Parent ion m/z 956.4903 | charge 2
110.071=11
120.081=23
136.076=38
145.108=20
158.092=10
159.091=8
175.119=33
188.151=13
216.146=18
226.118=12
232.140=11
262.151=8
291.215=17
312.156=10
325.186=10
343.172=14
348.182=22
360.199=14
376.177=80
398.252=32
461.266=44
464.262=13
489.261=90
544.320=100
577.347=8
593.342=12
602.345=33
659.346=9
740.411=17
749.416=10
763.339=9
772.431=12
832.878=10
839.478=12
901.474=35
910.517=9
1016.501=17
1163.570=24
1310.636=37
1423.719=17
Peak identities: 175.119 -> y1, 360.199 -> y4, 544.320 -> y6, 659.346 -> y7, 772.431 -> y8, 901.474 -> y9, 1016.501 -> y10, 1163.570 -> y11, 1310.636 -> y12, 1423.719 -> y13, 216.146 -> b1, 376.177 -> b2, 489.261 -> b3, 602.345 -> b4, 749.416 -> b5, 158.092 -> y1-NH3, 343.172 -> y4-NH3, 188.151 -> a1, 348.182 -> a2, 461.266 -> a3, 120.081 -> F immonium, 145.108 -> whole tag
Peptide: [+144.1021]-AC[+57.0215]LIFFDEIDAIGGAR
Est. probability: 99%
Alternative assignments: none found
Molecular formula: C83[13C]3H134N21[15N]O25S
Backbone bonds with an ion: 12 of 15
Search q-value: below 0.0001
Residues whose order the peaks leave open: A11-I12, G13-A15

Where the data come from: Sample: Mus musculus. The sample: material: sperm; itraq mix: Cmtm4 knockout and wild type. Protease: trypsin. Measurements were performed with Q Exactive as the instrument.